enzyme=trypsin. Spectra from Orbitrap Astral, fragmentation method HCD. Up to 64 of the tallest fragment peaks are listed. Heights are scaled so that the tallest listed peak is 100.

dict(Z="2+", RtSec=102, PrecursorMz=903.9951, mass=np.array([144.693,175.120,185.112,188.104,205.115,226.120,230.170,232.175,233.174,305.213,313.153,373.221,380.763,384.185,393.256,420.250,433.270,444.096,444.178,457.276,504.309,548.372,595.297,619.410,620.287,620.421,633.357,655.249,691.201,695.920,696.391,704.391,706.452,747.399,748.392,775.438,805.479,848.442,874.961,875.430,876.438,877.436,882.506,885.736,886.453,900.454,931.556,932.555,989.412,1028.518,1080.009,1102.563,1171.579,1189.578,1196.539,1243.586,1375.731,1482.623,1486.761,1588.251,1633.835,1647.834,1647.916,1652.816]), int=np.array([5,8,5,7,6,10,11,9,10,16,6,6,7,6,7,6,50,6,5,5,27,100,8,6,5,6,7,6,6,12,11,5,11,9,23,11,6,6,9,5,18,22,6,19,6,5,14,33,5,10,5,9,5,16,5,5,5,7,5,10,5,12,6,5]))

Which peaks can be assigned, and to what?
548.372 = y2+ +PK(tmtpro), 619.410 = y3+ +A, 706.452 = y4+ +S, 931.556 = y6+ +PQ, 433.270 = b1+ +(tmtpro)-Q, 504.309 = b2+ +A, 633.357 = b3+ +E, 747.399 = b4+ +N, 876.438 = b5+ +E, 457.276 = y6-H2O++, 848.442 = a5+, 313.153 = int PQS, 384.185 = int PQSA, 305.213 = tag ion

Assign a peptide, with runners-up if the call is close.
1. (tmtpro)-QAENEPQSAPK(tmtpro): 0.99

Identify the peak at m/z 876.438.
m/z 876.438 is b5+: the first 5 residues (QAENE), charge 1+.